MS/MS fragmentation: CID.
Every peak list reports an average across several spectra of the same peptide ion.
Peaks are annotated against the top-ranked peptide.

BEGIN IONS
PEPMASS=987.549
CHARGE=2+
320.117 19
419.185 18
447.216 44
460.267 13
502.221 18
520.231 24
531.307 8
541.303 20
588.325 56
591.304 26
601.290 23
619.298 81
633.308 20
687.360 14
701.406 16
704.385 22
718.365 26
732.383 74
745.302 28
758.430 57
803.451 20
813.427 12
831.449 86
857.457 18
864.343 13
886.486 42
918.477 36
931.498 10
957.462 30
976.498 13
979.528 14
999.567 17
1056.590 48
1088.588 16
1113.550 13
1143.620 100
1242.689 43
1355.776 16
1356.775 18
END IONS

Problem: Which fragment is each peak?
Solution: [(460.267, "y4"), (531.307, "y5"), (588.325, "y6"), (701.406, "y7"), (758.430, "y8"), (886.486, "y9"), (999.567, "y10"), (1056.590, "y11"), (1143.620, "y12"), (1242.689, "y13"), (1355.776, "y14"), (857.457, "y18++"), (520.231, "b5"), (619.298, "b6"), (732.383, "b7"), (831.449, "b8"), (918.477, "b9"), (1088.588, "b11"), (502.221, "b5-H2O"), (601.290, "b6-H2O"), (813.427, "b8-H2O"), (591.304, "a6"), (704.385, "a7"), (803.451, "a8"), (1356.775, "y14 iso1")]

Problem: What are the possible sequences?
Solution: LFGSN(+0.98)VLVSGLQGLGAEIAK
Match probability: 99%
Alternative assignments: none